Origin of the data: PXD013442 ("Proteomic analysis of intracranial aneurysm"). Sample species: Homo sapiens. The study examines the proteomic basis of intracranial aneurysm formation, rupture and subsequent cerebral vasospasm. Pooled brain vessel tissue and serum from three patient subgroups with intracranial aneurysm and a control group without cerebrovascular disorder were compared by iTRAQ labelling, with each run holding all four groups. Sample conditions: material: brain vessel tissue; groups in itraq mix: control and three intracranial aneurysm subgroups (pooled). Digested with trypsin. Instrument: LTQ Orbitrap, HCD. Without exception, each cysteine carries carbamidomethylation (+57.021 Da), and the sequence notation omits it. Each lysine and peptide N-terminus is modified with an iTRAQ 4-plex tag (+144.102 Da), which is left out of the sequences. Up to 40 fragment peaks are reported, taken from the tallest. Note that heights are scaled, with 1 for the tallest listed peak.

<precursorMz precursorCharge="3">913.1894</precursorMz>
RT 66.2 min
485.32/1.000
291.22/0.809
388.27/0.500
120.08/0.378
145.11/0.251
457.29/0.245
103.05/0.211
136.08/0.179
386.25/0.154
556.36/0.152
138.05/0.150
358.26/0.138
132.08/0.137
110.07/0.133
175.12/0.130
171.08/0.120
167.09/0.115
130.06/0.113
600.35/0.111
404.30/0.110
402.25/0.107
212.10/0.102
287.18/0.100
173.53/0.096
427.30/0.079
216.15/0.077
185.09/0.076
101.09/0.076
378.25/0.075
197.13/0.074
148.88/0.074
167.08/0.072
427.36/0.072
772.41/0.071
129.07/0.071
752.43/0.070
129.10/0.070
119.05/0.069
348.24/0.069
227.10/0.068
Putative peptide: AAVAWEAGKPLSIEEIEVAPPK 90%
Precursor error: +1.3 ppm
Intensity explained: 53%
Bonds covered: 9 of 21
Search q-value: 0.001
Neutral mass: 2736.546 Da
Order not fixed by the main ion series: W5-E6, A7-V18
Peak identities:
ion	m/z
y1	291.22
y2	388.27
y3	485.32
y4	556.36
b1	216.15
b2	287.18
b3	386.25
b4	457.29
b6	772.41
a3	358.26
int(AG)	129.07
cleaved tag	145.11